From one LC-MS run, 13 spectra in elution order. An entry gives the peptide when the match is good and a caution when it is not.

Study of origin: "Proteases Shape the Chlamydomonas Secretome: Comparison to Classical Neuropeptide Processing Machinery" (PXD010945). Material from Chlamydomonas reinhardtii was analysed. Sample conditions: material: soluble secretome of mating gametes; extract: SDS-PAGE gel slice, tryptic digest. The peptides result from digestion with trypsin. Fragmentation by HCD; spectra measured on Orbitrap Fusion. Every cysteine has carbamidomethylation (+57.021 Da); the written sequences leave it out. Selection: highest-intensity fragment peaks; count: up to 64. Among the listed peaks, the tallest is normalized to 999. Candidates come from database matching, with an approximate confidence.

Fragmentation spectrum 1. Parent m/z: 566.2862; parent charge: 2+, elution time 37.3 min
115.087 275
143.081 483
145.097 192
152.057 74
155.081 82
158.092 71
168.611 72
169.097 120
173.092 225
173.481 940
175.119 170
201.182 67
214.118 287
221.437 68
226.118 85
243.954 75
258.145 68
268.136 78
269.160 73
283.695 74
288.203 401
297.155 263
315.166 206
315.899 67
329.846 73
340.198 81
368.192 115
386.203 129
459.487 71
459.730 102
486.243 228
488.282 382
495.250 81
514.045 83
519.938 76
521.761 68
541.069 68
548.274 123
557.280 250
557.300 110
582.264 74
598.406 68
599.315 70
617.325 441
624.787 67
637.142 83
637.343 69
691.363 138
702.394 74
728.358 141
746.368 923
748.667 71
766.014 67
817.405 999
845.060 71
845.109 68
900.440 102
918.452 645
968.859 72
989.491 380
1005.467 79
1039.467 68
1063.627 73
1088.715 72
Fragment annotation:
175.119: y1 +R
288.203: y2 +L
488.282: y4 +AE
617.325: y5 +E
746.368: y6 +E
817.405: y7 +A
918.452: y8 +T
459.730: y8++
989.491: y9 +A
495.250: y9++
143.081: b2 +AA
214.118: b3 +A
315.166: b4 +T
386.203: b5 +A
158.092: y1-NH3
599.315: y5-H2O
728.358: y6-H2O
900.440: y8-H2O
486.243: y9-H2O++
521.761: y10-H2O++
297.155: b4-H2O
368.192: b5-H2O
115.087: a2
557.280: precursor-H2O++
145.097: int(AT-CO)
155.081: int(AT-H2O)
173.092: int(AT)
Assignment: AAATAEEAELR, probability 0.99
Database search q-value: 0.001; Measured neutral mass: 1130.558 Da; Cleavage: one end was not made by the enzyme

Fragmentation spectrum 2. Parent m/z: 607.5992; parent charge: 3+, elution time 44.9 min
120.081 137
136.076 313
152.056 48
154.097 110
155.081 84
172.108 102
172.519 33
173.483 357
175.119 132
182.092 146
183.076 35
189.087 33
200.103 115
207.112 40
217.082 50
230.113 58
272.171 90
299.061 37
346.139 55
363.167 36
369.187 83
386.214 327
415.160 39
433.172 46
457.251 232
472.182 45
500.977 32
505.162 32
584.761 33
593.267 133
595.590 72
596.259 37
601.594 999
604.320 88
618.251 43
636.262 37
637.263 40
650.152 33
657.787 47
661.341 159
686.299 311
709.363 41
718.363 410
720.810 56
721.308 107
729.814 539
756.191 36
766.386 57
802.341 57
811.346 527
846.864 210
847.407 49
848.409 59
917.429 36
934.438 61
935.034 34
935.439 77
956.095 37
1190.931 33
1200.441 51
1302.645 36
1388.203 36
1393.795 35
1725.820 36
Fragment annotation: no ion series assigned
Assignment: none found
Measured neutral mass: 1819.776 Da

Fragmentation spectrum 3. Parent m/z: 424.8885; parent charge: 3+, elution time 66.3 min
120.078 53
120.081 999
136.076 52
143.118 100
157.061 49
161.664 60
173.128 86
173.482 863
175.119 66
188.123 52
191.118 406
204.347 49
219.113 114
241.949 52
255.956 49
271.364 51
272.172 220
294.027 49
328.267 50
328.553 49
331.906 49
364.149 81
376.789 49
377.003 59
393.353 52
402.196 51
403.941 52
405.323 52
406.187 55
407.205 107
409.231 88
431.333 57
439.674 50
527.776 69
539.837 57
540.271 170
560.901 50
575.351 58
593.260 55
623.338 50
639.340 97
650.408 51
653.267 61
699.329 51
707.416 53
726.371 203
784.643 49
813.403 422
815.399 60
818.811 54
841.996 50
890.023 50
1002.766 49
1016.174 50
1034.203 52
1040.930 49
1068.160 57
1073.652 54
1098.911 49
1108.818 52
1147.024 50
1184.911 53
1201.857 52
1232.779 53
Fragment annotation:
175.119: y1 +R
272.172: y2 +P
409.231: y3 +H
540.271: y4 +M
639.340: y5 +V
726.371: y6 +S
813.403: y7 +S
407.205: y7++
527.776: y10++ +AGI
219.113: b2 +FA
191.118: a2
120.081: F immonium
Assignment: FAAGISSVMHPR, probability 0.99
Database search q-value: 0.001; Measured neutral mass: 1271.644 Da; Cleavage: one end was not made by the enzyme

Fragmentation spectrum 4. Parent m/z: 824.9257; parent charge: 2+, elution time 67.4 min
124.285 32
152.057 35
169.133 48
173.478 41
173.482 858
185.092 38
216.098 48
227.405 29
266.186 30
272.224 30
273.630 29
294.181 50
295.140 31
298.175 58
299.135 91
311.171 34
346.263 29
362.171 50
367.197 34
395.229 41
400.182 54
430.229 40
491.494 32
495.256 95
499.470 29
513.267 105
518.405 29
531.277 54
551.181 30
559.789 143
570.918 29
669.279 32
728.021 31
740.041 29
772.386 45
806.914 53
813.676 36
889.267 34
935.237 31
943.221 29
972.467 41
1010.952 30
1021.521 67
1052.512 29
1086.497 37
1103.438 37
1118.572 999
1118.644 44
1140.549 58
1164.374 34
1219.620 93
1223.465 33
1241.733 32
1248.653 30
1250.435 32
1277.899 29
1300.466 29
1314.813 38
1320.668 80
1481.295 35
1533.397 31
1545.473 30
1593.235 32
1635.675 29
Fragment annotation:
1021.521: y9
1118.572: y10 +P
559.789: y10++
1219.620: y11 +T
1320.668: y12 +T
430.229: b4
531.277: b5 +T
311.171: b3-H2O
513.267: b5-H2O
294.181: int(PPV)
298.175: int(PVT)
395.229: int(TPPV)
Assignment: LSQTTPPVTFTEAEK, probability 0.85
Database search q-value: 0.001; Measured neutral mass: 1647.837 Da; Cleavage: one end was not made by the enzyme

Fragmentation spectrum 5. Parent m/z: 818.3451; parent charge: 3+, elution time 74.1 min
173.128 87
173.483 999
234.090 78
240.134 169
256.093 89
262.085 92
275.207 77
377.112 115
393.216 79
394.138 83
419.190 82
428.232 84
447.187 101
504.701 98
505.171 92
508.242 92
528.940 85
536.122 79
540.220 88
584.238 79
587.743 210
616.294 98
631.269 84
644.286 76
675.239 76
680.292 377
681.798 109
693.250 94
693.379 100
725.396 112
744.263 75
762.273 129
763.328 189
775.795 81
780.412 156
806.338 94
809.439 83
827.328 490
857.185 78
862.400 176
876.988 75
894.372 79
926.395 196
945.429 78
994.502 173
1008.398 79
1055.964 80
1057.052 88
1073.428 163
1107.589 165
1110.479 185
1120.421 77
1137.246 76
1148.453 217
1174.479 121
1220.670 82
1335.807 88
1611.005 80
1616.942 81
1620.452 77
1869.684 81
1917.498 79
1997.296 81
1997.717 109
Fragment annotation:
393.216: y3 +M(+15.99)VK
508.242: y4 +D
680.292: y6 +GD
1073.428: y9 +MVM(+31.99)
1174.479: y10 +T
587.743: y10++
644.286: y11++ +L
262.085: b2 +CT
377.112: b3 +D
505.171: b4 +Q
693.250: b6 +ST
1008.398: b9 +SID
616.294: y6-CH4SO
1110.479: y10-CH4SO
675.239: b6-H2O
762.273: b7-H2O
1148.453: b11-H2O
234.090: a2
Assignment: CTDQSTSIDASLTMVM(+31.99)GDDM(+15.99)VK, probability 0.20; CTDQSTSIDASLTM(+15.99)VMGDDM(+31.99)VK, probability 0.10
Measured neutral mass: 2452.013 Da

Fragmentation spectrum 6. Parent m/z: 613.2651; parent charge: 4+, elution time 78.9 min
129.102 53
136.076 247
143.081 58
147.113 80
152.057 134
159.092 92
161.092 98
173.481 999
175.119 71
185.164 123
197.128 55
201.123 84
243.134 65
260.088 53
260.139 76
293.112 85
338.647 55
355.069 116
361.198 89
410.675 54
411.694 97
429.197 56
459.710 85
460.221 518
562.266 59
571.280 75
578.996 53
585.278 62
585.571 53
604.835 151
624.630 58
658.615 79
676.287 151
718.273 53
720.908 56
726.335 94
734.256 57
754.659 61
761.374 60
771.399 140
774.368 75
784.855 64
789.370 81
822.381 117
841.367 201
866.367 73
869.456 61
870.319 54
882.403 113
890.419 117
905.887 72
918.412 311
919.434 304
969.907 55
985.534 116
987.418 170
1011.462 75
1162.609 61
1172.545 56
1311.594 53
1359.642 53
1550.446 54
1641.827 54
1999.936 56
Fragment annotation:
175.119: y1 +R
361.198: y2 +W
774.368: y5 +FHE
726.335: y10++
841.367: y12++ +DD
905.887: y13++ +E
987.418: y14++ +Y
658.615: y14+++
571.280: y8-H2O++
161.092: a2
136.076: Y immonium
159.092: W immonium
Assignment: TSTWYEDDYEQEKFHEWR at M+1, probability 0.90
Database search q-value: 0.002; Measured neutral mass: 2449.031 Da (M+1 peak)

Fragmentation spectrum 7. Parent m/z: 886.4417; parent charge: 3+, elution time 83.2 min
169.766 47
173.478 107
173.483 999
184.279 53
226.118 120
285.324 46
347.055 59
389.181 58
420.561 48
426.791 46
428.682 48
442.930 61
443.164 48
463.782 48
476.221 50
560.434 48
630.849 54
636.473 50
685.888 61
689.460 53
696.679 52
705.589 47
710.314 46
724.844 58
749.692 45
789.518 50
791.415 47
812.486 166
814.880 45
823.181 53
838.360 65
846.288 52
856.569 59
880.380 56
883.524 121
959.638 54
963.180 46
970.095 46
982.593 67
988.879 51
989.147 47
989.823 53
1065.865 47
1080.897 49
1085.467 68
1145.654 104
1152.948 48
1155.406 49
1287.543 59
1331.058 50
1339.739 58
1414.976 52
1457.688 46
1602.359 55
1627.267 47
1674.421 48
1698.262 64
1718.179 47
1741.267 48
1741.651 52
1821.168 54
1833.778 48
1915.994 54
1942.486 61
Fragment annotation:
812.486: y8
883.524: y9 +A
982.593: y10 +V
1145.654: y11 +Y
685.888: y13++ +PQ
428.682: b8++
1287.543: b12
838.360: b15++ +PQY
476.221: b9-H2O++
Assignment: HAVN(+0.98)GM(+15.99)QTICGTPQYVAPEVIVGAK, probability 0.75
Measured neutral mass: 2656.303 Da

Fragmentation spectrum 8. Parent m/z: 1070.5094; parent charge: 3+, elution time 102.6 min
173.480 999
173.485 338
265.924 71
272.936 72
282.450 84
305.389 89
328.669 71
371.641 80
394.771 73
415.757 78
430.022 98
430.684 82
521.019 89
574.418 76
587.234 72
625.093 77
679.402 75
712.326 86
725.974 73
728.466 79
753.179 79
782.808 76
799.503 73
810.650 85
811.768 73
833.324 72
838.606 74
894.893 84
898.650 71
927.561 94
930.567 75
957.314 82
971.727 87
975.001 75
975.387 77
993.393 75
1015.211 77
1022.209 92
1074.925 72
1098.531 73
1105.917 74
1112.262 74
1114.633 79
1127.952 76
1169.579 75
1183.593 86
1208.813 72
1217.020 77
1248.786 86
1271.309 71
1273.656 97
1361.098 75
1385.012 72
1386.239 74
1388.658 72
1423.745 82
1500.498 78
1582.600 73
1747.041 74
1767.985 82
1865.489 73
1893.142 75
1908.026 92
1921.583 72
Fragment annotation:
728.466: y7
799.503: y8 +A
927.561: y10 +GA
1273.656: y13 +CGE
894.893: b18++
Assignment: GAGM(+15.99)HCIITPTTSTASADFCGEGAAAVVQALK at M+1, probability 0.60
Measured neutral mass: 3208.506 Da (M+1 peak)

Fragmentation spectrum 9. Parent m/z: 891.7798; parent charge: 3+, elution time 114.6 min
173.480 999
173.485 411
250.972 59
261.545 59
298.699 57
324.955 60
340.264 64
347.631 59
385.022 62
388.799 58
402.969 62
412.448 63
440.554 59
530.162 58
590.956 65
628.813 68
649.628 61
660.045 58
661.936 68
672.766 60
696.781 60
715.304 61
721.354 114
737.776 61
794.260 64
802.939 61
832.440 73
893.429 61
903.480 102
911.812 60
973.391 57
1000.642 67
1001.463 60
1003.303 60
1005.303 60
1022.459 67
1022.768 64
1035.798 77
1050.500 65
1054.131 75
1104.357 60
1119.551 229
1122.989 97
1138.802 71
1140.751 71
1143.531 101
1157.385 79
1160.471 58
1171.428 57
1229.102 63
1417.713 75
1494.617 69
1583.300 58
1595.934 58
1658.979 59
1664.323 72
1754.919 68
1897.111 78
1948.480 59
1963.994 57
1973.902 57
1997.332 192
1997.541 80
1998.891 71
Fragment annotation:
832.440: y7
903.480: y8 +A
1119.551: y10 +SE
1417.713: y13 +NAI
1143.531: b11
Assignment: PFPSAADSLEQINAISEANLTDELK, probability 0.60
Measured neutral mass: 2672.318 Da

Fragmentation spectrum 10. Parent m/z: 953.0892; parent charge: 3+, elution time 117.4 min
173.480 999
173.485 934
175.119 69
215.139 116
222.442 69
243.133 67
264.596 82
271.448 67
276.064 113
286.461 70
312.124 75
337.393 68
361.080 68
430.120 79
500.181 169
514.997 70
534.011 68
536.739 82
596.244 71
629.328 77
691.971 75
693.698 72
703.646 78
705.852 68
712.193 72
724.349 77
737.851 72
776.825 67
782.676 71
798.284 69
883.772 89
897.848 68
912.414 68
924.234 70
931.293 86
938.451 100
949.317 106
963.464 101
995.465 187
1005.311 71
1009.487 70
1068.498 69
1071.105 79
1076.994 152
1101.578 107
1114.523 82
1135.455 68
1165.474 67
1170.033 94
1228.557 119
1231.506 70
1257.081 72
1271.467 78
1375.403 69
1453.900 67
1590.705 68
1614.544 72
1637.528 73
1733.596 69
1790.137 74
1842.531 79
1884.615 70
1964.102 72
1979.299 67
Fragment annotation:
175.119: y1 +R
629.328: y5
737.851: y12++
995.465: y17++
1076.994: y18++ +Y
1170.033: y19++ +W
243.133: b2 +EL
705.852: y12-CH4SO++
963.464: y17-CH4SO++
500.181: b4-H2O
215.139: a2
Assignment: ELCDWYDGETLFSVLDHM(+15.99)EPVER at M+1, probability 0.90
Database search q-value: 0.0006; Measured neutral mass: 2856.246 Da (M+1 peak)

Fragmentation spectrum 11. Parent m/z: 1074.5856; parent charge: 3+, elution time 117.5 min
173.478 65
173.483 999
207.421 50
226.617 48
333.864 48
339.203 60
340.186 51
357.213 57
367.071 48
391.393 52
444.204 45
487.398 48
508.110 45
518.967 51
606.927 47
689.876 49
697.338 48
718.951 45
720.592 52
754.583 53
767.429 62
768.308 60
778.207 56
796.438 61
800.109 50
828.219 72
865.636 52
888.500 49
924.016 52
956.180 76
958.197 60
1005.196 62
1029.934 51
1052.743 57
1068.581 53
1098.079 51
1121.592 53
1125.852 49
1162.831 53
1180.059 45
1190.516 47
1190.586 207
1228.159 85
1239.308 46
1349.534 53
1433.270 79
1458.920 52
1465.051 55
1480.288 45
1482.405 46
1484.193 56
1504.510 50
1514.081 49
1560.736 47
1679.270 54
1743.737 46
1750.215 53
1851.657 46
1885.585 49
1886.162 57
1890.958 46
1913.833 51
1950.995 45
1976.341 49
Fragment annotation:
1190.586: y13
357.213: b4
767.429: b8
339.203: b4-H2O
1068.581: precursor-NH3+++
Assignment: LAATPELAGLVGAEQVAALAALPAGAAGQDHPAAK at M+1, probability 0.60
Measured neutral mass: 3220.735 Da (M+1 peak)

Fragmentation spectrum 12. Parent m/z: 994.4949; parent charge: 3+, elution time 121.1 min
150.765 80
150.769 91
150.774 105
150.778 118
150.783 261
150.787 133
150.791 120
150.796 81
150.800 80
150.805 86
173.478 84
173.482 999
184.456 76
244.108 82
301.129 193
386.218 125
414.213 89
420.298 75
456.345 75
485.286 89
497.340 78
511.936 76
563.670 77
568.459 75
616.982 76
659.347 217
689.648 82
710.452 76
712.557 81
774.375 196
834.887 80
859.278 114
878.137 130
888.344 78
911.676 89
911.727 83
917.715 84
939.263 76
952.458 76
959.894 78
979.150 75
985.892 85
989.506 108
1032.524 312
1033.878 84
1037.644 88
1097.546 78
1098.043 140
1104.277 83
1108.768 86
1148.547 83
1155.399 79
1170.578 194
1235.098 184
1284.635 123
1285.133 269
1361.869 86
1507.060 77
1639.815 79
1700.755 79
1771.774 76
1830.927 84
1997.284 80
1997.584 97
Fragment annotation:
659.347: y7
774.375: y8 +N(+0.98)
1032.524: y20++
1170.578: y22++ +FE
1235.098: y23++ +E
1284.635: y24++ +V
244.108: b2 +GW
301.129: b3 +G
414.213: b4 +I
386.218: a4
1285.133: y24++ M+1
Assignment: GWGIVEFESPEEALHAIQTLN(+0.98)GAELGGR, probability 0.90
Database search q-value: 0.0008; Measured neutral mass: 2980.463 Da

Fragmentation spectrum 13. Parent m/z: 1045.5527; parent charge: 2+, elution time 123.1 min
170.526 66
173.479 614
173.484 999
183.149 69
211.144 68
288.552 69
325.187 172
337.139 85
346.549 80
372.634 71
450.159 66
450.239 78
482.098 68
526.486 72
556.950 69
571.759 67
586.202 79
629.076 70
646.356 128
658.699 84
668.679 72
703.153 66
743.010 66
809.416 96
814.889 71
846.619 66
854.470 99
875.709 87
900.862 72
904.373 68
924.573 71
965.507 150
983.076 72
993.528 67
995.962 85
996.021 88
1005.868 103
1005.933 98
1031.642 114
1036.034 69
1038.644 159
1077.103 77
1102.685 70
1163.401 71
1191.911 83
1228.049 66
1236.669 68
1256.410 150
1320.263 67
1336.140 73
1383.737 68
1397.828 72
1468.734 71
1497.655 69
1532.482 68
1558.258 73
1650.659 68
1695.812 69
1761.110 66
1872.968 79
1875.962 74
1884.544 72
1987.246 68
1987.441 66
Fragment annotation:
646.356: y6
809.416: y7 +Y
965.507: y9 +GV
1236.669: y12 +SAL
1383.737: y13 +F
211.144: b2 +PL
325.187: b3 +N
183.149: a2
Assignment: PLNPADVFSALGVYPGFTPK, probability 0.90
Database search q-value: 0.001; Measured neutral mass: 2089.091 Da